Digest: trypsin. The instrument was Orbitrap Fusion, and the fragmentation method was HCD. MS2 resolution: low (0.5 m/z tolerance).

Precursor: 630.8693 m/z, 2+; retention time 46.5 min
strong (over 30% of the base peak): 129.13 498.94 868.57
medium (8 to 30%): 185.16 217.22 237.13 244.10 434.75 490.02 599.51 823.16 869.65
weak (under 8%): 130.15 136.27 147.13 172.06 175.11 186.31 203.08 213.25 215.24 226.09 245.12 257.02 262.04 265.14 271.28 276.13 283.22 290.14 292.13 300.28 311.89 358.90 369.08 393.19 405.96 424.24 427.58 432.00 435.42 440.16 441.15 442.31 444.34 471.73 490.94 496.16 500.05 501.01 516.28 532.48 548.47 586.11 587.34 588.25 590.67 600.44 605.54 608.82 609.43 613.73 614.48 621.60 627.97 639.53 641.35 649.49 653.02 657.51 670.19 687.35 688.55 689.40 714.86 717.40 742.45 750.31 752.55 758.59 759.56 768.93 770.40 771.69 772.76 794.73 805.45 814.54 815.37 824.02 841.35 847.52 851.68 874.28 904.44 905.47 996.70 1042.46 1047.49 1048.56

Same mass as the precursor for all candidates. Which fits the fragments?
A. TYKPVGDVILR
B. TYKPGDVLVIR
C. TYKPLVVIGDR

B: TYKPGDVLVIR. Number of matched b and y ions: 10 for A, 14 for B and 10 for C.

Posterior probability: 99%
Matched peaks: 175.11: y1 | 599.51: y5 | 868.57: y8 | 434.75: y8++ | 996.70: y9 | 498.94: y9++ | 265.14: b2 | 393.19: b3 | 271.28: y2-NH3 | 237.13: a2 | 490.02: y9-H2O++ or b4 | 136.27: immonium Y | 600.44: y5 M+1 | 869.65: y8 M+1